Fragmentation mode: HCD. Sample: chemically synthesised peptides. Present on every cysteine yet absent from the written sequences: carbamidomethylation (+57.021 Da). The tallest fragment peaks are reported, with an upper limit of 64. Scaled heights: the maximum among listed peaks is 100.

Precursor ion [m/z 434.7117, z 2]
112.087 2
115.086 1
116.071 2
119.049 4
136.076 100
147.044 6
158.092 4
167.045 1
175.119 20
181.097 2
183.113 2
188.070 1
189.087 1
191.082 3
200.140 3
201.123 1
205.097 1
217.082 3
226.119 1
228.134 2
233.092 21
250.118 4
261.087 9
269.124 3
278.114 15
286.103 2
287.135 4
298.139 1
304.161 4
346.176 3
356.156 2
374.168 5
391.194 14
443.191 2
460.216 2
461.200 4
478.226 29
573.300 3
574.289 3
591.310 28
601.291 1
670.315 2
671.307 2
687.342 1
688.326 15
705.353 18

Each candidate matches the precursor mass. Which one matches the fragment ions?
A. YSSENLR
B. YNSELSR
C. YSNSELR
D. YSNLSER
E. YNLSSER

YNLSSER (E). The matched b and y ions number 2 for A, 4 for B, 2 for C, 5 for D and 7 for E.

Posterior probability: 0.99
Fragment matches: 112.087: imm R-17, 136.076: imm Y, 158.092: y1-17, 175.119: y1, 183.113: internal-LS-18, 189.087: internal-SE-28, 200.140: internal-NL-28, 201.123: internal-LS, 217.082: internal-SE, 228.134: internal-NL, 250.118: a2, 261.087: b2-17, 278.114: b2, 287.135: y2-17, 304.161: y2, 374.168: b3-17, 391.194: b3, 460.216: b4-18, 461.200: b4-17, 478.226: b4, 573.300: y5-18, 591.310: y5, 687.342: y6-18, 688.326: y6-17, 705.353: y6